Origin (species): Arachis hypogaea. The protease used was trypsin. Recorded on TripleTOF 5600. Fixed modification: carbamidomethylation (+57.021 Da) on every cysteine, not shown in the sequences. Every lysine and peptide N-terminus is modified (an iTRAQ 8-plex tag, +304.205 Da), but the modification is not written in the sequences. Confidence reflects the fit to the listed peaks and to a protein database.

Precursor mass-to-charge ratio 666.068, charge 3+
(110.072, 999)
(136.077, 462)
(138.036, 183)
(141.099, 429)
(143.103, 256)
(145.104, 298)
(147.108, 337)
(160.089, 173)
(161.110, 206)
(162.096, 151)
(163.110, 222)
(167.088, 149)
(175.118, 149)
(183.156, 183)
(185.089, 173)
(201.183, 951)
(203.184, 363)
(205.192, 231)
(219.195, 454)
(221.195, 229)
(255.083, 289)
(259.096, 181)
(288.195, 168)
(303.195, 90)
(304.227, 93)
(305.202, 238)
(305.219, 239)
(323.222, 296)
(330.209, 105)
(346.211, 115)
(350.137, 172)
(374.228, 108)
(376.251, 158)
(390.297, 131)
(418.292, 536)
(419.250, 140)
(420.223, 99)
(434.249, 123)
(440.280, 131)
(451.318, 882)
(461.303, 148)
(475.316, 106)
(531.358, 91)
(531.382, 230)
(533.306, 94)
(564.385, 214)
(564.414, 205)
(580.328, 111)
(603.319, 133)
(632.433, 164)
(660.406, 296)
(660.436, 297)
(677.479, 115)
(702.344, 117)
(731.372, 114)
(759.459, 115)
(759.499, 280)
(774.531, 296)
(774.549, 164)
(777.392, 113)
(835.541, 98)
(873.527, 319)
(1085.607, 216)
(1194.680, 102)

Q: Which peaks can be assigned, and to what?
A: {"Imm-H": 110.072, "a1": 390.297, "b1": 418.292, "y1": 451.318, "b2": 531.382, "b8-NH3^2": 603.319, "a3": 632.433, "parent-NH3^3": 660.406, "b3": 660.436, "y3": 677.479, "b4": 759.499, "y4": 774.531, "b5": 873.527, "b7": 1085.607}

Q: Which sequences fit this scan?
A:
1. ILEVNPDHPIIK, probability 99%

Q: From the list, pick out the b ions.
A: b1, b2, b3, b4, b5 and b7.